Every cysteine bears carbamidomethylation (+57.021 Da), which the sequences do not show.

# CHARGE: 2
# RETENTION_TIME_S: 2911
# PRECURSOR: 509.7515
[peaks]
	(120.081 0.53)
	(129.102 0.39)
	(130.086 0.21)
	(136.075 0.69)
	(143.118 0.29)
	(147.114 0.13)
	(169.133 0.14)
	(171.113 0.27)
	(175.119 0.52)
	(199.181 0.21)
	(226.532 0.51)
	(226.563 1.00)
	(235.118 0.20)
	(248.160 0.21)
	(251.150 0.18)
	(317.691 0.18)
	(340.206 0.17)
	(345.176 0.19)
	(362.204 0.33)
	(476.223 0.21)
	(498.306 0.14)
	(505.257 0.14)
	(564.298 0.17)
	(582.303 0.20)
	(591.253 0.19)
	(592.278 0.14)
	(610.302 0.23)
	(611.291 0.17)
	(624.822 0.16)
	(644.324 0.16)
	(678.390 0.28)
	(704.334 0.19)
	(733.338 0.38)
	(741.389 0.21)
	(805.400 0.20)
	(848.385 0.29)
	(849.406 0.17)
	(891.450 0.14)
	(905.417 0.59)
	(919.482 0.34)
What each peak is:
175.119 → y1 +R
476.223 → y3 +WD
591.253 → y4 +D
704.334 → y5 +L
848.385 → y7 +GS
905.417 → y8 +G
171.113 → b2 +LG
143.118 → a2
Putative peptide: LGGSLDWDR
Conf.: confident, 99%
Modifications: none | Chemical formula: C44H67N13O15 | Calculated monoisotopic mass: 1017.4880 Da | Bonds covered: 6 of 8 | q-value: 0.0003 | Residues the ladder does not order: G3-S4, W7-D8

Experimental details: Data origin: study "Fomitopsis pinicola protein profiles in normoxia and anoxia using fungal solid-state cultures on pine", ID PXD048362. Sample species: Fomitopsis pinicola. Digestion enzyme: trypsin. These spectra were measured on Orbitrap Exploris 480.